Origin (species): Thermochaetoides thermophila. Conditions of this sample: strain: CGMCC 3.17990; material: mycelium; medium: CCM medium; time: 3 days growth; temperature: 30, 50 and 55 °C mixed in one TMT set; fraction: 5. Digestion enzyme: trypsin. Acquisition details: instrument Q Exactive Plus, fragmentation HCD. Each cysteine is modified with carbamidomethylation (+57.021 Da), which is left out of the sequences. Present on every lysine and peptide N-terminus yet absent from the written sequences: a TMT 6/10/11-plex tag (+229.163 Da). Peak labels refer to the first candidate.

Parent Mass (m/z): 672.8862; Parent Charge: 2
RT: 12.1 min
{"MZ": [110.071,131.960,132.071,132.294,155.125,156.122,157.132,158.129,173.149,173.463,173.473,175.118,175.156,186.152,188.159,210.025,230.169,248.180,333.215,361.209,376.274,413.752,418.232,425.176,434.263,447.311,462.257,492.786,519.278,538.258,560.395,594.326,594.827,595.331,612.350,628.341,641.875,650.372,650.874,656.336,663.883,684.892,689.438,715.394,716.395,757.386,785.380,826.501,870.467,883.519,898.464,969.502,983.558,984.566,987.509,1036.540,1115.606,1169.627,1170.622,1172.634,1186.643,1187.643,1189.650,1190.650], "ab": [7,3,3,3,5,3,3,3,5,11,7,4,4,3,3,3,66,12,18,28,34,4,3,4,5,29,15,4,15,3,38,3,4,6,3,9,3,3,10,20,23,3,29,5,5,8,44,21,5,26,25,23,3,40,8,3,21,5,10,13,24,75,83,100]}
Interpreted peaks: 110.071 (immonium H) | 230.169 (cleaved tag) | 333.215 (a1) | 361.209 (b1) | 376.274 (y1) | 413.752 (y5 2+) | 425.176 (internal TGHE) | 434.263 (a2) | 447.311 (y2) | 462.257 (b2) | 492.786 (y7 2+) | 519.278 (b3) | 560.395 (y3) | 628.341 (a4) | 656.336 (b4) | 663.883 (precursor-H2O 2+) | 689.438 (y4) | 757.386 (a5) | 785.380 (b5) | 826.501 (y5) | 870.467 (a6) | 883.519 (y6) | 898.464 (b6) | 969.502 (b7) | 984.566 (y7)
Best match: MTGHELAK
Reliability: almost certain
Formula: C53[13C]8H103N13[15N]2O16S; Precursor error: -4.4 ppm; Explained intensity: 53%; Bond coverage: 7 of 7; Protein: fumarate reductase (NADH) (CTHT_0054940, G0SBV6); Organism: Chaetomium thermophilum; Observed mass: 1343.758 Da; Stretches of unproven order: none